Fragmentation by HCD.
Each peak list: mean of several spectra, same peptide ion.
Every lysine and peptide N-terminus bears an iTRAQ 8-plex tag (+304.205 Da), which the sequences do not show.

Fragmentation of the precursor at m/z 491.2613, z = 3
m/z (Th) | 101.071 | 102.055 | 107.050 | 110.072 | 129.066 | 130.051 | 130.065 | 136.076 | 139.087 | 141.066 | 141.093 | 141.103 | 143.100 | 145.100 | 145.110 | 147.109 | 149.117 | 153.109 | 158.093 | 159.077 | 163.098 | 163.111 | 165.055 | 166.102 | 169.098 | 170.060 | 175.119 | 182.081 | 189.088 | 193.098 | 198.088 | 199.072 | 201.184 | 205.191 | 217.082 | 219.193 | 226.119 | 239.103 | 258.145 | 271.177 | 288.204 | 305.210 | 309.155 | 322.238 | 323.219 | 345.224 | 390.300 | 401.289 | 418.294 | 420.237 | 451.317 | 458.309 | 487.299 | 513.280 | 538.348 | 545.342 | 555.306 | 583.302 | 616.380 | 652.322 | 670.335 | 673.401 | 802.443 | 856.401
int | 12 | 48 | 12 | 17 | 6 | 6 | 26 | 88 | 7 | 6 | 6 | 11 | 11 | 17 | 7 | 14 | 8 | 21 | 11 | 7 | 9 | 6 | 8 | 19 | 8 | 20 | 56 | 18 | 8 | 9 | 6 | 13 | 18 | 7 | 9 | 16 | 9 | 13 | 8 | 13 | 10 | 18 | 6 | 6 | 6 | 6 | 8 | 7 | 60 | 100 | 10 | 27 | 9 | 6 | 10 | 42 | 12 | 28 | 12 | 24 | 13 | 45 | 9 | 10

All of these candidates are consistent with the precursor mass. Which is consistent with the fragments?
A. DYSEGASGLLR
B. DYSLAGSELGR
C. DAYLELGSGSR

The answer is DYSEGASGLLR, option A. The number of matched b and y ions is 12 for A, 6 for B and 2 for C.

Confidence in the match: very strong
Peak annotations: {"420.24": "b1", "136.08": "Y immonium", "175.12": "y1", "102.06": "E immonium", "673.40": "y7", "545.34": "y5", "583.30": "b2", "458.31": "y4", "652.32": "b3-H2O", "305.21": "tag ion", "670.34": "b3", "199.07": "internal SE-H2O", "271.18": "y2-NH3", "101.07": "internal GA-CO", "555.31": "a2", "616.38": "y6", "158.09": "y1-NH3", "288.20": "y2", "856.40": "b5", "802.44": "y8", "217.08": "internal SE", "189.09": "internal SE-CO", "258.15": "internal SGL", "401.29": "y3", "159.08": "internal AS", "141.07": "internal AS-H2O", "129.07": "internal GA"}